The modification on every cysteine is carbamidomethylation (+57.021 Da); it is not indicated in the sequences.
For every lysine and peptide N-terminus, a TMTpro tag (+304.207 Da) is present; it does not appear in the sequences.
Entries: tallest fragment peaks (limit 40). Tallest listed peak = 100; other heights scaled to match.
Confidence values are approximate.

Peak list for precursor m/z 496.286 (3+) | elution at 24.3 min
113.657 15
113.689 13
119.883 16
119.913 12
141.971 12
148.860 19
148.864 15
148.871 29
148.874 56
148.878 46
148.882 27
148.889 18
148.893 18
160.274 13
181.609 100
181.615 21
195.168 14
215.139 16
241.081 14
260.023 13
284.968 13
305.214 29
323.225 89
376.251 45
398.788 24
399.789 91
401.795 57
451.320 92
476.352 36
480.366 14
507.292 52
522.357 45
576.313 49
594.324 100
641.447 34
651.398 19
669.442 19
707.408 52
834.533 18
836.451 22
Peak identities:
* 451.320 = y1 +K
* 522.357 = y2 +A
* 651.398 = y3 +E
* 376.251 = b1 +A
* 507.292 = b2 +M
* 594.324 = b3 +S
* 707.408 = b4 +L
* 836.451 = b5 +E
* 576.313 = b3-H2O
* 305.214 = intact tag
Peptide candidates:
1. AMSLEEAK 0.99
PTMs: only the fixed ones; Elemental formula: C52[13C]14H113N11[15N]4O20S; Theoretical neutral mass: 1485.8358 Da; Explained intensity: 36%; Cleavages seen: 7 of 7; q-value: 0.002; Observed mass: 1485.836 Da

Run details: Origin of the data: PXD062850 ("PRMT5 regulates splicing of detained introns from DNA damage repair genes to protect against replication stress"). Sample species: Homo sapiens. The sample: material: Merkel cell carcinoma cells. Peptides were generated by digestion with trypsin. Instrument = Orbitrap Eclipse; fragmentation = HCD.